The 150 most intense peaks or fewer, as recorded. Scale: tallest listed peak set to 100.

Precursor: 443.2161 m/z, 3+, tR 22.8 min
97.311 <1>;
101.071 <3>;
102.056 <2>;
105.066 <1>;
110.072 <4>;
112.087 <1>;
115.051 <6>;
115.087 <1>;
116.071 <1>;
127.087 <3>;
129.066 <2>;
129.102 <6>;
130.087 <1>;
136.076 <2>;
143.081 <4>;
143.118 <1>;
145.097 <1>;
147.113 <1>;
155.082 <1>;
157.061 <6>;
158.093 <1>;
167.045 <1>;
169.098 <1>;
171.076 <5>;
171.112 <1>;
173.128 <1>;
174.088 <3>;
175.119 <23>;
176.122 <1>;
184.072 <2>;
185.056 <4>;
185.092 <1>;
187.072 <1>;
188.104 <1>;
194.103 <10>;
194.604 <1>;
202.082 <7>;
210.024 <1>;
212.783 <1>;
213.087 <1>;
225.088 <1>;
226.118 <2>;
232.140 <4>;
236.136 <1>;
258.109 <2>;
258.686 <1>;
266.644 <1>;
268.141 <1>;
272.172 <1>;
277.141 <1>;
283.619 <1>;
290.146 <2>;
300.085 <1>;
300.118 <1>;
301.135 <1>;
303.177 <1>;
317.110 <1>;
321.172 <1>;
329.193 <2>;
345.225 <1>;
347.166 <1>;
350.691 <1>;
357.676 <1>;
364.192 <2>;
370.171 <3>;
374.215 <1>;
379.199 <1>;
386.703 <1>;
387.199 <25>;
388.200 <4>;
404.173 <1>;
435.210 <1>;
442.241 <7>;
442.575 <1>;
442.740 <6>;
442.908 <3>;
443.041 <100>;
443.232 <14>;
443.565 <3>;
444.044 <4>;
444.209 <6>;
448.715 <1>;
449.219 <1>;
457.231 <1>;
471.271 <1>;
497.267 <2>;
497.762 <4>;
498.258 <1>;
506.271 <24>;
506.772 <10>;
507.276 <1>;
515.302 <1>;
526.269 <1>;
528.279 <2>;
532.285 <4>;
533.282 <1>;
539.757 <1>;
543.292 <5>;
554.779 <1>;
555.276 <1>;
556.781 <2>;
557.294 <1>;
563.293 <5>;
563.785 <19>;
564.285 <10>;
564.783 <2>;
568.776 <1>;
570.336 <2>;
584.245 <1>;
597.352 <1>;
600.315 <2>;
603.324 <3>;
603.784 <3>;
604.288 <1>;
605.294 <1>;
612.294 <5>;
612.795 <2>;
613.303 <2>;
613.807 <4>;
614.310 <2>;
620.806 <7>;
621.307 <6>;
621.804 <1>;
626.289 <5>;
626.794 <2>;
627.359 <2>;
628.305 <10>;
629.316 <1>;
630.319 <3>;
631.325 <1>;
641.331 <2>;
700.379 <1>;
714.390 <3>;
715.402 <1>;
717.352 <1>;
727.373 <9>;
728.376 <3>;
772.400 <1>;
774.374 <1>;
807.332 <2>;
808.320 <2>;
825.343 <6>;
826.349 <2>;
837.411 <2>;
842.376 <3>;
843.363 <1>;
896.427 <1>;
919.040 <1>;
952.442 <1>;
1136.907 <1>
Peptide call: SNN(+0.98)QRPSGVPDR
Certainty: very high
Next best: n/a
PTMs: deamidation on N3
Elemental formula: C52H86N20O21
Matched intensity: 42%
Bonds covered: 10 of 11
Measured neutral mass: 1326.626 Da
Order taken from the database: Q4-R5
Peak annotations: imm Q (101.071); imm R-NH3 (112.087); y(1)-NH3 (158.093); a(2) (174.088); y(1) (175.119); y(1) isotope (176.122); b(2)-H2O (184.072); b(2)-NH3 (185.056); int(PS) (185.092); y(3)++ (194.103); y(3)++ isotope (194.604); b(2) (202.082); int(PD) (213.087); y(2) (290.146); b(3)-NH3 (300.085); b(5)++ (301.135); b(3) (317.110); y(7)++ (364.192); y(3)-NH3 (370.171); y(3) (387.199); y(3) isotope (388.200); y(9)-H2O++ (497.267); y(9)-NH3++ (497.762); y(9)++ (506.271); y(9)++ isotope (506.772); y(9)++ 2nd isotope (507.276); y(5) (543.292); y(10)-H2O++ (554.779); y(10)-NH3++ (555.276); y(10)++ (563.785); y(10)++ isotope (564.285); y(10)++ 2nd isotope (564.783); b(5)-NH3 (584.245); y(11)-NH3++ (612.294); y(11)-NH3++ isotope (612.795); y(11)++ (620.806); y(11)++ isotope (621.307); y(11)++ 2nd isotope (621.804); y(6) (630.319); y(6) isotope (631.325); y(7) (727.373); y(7) isotope (728.376); b(8)-NH3 (825.343); b(8)-NH3 isotope (826.349); b(8) (842.376)

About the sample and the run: Sample origin: Homo sapiens. The sample: material: lung tissue; clinical group: adjacent non-malignant lung tissue; method: nanoLC-MS/MS, Q Exactive Plus, data-dependent, label-free. Fragmentation type: HCD.